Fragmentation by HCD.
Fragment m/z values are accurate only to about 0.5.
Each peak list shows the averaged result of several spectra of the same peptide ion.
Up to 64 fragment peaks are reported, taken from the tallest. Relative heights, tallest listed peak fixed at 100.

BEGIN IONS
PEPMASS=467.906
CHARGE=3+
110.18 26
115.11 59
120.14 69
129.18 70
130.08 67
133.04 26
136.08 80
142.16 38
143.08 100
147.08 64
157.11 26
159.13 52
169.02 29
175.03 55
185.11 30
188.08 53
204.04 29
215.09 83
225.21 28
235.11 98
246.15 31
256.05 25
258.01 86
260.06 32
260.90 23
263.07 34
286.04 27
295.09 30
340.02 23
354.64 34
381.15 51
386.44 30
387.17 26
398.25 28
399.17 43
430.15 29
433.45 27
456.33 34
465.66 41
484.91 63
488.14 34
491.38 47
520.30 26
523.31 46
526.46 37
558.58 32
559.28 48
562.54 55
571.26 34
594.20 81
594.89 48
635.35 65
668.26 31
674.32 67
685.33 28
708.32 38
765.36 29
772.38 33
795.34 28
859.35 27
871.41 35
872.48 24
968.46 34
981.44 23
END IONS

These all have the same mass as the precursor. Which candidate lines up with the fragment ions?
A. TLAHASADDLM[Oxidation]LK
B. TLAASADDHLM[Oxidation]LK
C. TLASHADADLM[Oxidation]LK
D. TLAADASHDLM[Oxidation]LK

Answer: D (TLAADASHDLM[Oxidation]LK). How many b and y ions does each candidate match? 10 for A, 12 for B, 11 for C and 16 for D.

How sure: 0.99
Explained peaks: immonium H at 110.18; y1 at 147.08; y3++ at 204.04; b2 at 215.09; y2 at 260.06; b3 at 286.04; y6++ at 386.44; y7++ at 430.15; y8++ at 465.66; y4 at 520.30; y9++ at 523.31; y10++ at 558.58; y11++ at 594.20; y5 at 635.35; y6 at 772.38; y7 at 859.35